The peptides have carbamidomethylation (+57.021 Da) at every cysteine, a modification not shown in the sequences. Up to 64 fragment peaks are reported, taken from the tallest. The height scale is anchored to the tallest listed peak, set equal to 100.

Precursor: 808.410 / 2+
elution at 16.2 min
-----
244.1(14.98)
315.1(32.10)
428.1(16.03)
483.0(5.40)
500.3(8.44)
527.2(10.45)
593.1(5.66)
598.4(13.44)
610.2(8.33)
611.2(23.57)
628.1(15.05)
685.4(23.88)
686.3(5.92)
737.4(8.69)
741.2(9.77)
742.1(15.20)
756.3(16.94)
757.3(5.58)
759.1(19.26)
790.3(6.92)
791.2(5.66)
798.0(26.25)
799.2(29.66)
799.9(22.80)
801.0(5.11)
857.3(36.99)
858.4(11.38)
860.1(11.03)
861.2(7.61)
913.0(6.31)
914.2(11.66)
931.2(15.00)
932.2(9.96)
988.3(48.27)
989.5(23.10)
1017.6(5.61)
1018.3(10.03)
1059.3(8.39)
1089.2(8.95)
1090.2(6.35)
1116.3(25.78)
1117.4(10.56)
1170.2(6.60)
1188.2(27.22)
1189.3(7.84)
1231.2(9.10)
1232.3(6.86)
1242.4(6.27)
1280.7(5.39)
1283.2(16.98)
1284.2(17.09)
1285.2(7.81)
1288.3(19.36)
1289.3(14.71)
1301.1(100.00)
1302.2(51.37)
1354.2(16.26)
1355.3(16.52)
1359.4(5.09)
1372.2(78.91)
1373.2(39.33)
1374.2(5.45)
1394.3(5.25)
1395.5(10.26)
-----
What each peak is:
- y2, 244.1
- y3, 315.1
- y4, 428.1
- y5, 527.2
- y6, 598.4
- y7, 685.4
- y8, 756.3
- y9, 857.3
- y10, 988.3
- y11, 1059.3
- y12, 1116.3
- y13, 1231.2
- y14, 1288.3
- y15, 1359.4
- y16++, 737.4
- b8, 628.1
- b9, 759.1
- b10, 860.1
- b11, 931.2
- b12, 1018.3
- b13, 1089.2
- b14, 1188.2
- b16, 1372.2
- b6-NH3, 483.0
- b8-H2O, 610.2
- b8-NH3, 611.2
- b9-H2O, 741.2
- b9-NH3, 742.1
- b11-H2O, 913.0
- b11-NH3, 914.2
- b14-H2O, 1170.2
- b15-NH3, 1284.2
- b16-NH3, 1355.3
- parent-H2O++, 799.2
- y7 isotope, 686.3
- y8 isotope, 757.3
- y9 isotope, 858.4
- b10 isotope, 861.2
- b11 isotope, 932.2
- y10 isotope, 989.5
- b13 isotope, 1090.2
- y12 isotope, 1117.4
- b14 isotope, 1189.3
- y13 isotope, 1232.3
- b15-NH3 isotope, 1285.2
- y14 isotope, 1289.3
- b16 isotope, 1373.2
Peptide matches: {"AANAGDGAMTASAVLAPK": "99%"}
Modifications: none
Elemental formula: C67H114N20O24S
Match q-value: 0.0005
Neutral mass: 1614.805 Da
Order not fixed by the main ion series: P17-K18

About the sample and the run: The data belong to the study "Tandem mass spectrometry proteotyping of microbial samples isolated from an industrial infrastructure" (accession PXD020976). Cleaved with trypsin. Instrument used: LTQ Orbitrap. Fragment masses are of low resolution, good to about 0.5 m/z.